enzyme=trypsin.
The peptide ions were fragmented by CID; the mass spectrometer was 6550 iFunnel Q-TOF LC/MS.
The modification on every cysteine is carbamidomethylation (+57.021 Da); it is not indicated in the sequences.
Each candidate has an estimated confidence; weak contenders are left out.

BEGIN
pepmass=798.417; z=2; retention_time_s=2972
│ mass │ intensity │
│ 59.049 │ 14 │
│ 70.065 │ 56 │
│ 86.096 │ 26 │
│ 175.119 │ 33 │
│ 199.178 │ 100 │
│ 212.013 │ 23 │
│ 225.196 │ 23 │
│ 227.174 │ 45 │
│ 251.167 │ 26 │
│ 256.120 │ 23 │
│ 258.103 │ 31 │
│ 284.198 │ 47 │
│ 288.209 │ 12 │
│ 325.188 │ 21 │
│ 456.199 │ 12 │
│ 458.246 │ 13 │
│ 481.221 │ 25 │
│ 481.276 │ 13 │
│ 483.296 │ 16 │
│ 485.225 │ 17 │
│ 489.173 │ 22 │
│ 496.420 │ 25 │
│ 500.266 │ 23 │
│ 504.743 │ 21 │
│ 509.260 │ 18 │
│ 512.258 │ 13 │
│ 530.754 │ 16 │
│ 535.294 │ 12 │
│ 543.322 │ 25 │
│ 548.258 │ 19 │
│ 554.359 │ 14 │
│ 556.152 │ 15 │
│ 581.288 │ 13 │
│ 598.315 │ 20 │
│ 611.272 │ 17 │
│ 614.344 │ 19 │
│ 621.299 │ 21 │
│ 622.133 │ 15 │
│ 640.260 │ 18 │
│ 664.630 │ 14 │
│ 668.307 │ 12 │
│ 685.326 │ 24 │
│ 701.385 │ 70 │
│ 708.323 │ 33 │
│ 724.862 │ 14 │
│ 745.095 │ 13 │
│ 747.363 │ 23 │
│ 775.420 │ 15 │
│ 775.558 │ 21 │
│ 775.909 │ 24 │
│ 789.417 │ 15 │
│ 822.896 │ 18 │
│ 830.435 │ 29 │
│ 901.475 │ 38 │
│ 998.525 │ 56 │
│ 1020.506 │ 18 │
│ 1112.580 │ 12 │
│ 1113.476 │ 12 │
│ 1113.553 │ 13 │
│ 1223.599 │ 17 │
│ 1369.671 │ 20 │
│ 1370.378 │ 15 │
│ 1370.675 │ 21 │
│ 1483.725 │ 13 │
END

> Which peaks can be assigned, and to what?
{"immonium P": 70.07, "immonium L/I": 86.10, "y1": 175.12, "a2": 199.18, "b2": 227.17, "b3": 284.20, "y2": 288.21, "y5": 543.32, "b6-NH3": 581.29, "b6": 598.32, "y12^2+": 621.30, "y14^2+": 685.33, "y7": 701.39, "p-H2O^2+": 789.42, "y8": 830.44, "y9": 901.48, "y10": 998.53, "y11": 1112.58, "y12-H2O": 1223.60, "y14": 1369.67, "y14 isotope": 1370.68}

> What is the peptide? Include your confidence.
IIGAT[Formyl]NPAESAPGTIR
Probability correct: 90%

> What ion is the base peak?
The m/z 199.178 peak is a2, meaning the first 2 residues (II), charge 1+, minus CO.

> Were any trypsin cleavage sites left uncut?
No missed sites.